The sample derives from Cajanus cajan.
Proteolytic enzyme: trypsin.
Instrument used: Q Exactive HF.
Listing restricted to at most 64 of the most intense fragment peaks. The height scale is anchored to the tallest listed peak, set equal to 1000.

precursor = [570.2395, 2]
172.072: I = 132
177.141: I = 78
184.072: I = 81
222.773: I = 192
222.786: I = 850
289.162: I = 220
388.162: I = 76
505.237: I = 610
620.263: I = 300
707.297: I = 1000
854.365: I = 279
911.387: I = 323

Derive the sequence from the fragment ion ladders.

A neutral mass of 1138.464 Da follows from the precursor at m/z 570.2395 with charge 2+.

Starting from water plus a proton (19.018), the y series reads from the C-terminus:
y2 289.162: +270.144 = a gap that could be N + R
y4 505.237: +216.075 = a gap that could be D + T, or E + S
y5 620.263: +115.026 = D
y6 707.297: +87.034 = S
y7 854.365: +147.068 = F
y8 911.387: +57.022 = G
Interval from the last y ion to the full peptide (MH+): 228.08 = a gap that could be M + P, or N + N

The steps fix [gap 228.08]GFSD[gap 216.075][gap 270.144], where a mass stands for residues that they leave open.

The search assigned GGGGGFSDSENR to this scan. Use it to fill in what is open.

The gap of 228.08 is GGGG, calculated 228.086.
The gap of 216.075 is SE, calculated 216.075.
The gap of 270.144 is NR, calculated 270.144.
Calculated mass 1138.464 Da; observed 1138.464 Da.

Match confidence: very strong
Fragment annotation: 172.072 = b3; 289.162 = y2; 505.237 = y4; 620.263 = y5; 707.297 = y6; 854.365 = y7; 911.387 = y8